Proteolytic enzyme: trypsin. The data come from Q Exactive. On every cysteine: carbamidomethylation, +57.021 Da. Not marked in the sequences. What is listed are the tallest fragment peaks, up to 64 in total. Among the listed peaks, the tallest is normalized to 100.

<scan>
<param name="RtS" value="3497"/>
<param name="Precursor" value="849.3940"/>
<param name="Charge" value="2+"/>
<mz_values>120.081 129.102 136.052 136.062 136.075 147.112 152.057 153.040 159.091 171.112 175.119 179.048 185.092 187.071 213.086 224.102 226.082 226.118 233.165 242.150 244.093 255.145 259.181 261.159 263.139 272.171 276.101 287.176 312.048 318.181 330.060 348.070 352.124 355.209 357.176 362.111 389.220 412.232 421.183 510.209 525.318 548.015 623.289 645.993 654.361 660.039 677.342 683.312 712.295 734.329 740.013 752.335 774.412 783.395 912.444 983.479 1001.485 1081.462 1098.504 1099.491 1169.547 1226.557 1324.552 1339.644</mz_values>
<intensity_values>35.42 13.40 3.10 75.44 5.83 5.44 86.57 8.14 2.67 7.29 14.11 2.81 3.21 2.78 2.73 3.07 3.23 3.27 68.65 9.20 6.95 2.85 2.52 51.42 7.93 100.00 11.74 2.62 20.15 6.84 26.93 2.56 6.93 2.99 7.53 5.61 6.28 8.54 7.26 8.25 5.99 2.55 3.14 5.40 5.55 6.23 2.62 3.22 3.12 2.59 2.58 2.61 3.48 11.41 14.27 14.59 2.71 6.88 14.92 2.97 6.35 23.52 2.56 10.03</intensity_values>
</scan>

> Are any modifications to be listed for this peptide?
Yes. Modification list: phosphorylation on T13.

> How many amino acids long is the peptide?
Length: 15 residues.

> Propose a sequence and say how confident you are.
IFLGADAEEEIGT(ph)PR (near certain)

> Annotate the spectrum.
120.081 is Imm-F | 171.112 is int(LG) | 175.119 is y1 | 187.071 is int(AD) | 233.165 is a2 | 242.150 is int(LGA) | 244.093 is int(GAD) | 255.145 is y2-NH3 | 261.159 is b2 | 272.171 is y2 | 318.181 is int(FLG) | 352.124 is int(IGT(ph)) | 355.209 is y3-H3PO4 | 357.176 is int(LGAD) | 389.220 is int(FLGA) | 412.232 is y4-H3PO4 | 510.209 is y4 | 525.318 is y5-H3PO4 | 623.289 is y5 | 654.361 is y6-H3PO4 | 734.329 is y6-H2O | 752.335 is y6 | 783.395 is y7-H3PO4 | 912.444 is y8-H3PO4 | 983.479 is y9-H3PO4 | 1081.462 is y9 | 1098.504 is y10-H3PO4 | 1169.547 is y11-H3PO4 | 1226.557 is y12-H3PO4 | 1324.552 is y12 | 1339.644 is y13-H3PO4

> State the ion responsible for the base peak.
Peak m/z 272.171 -> y2: the last 2 residues (PR), charge 1+.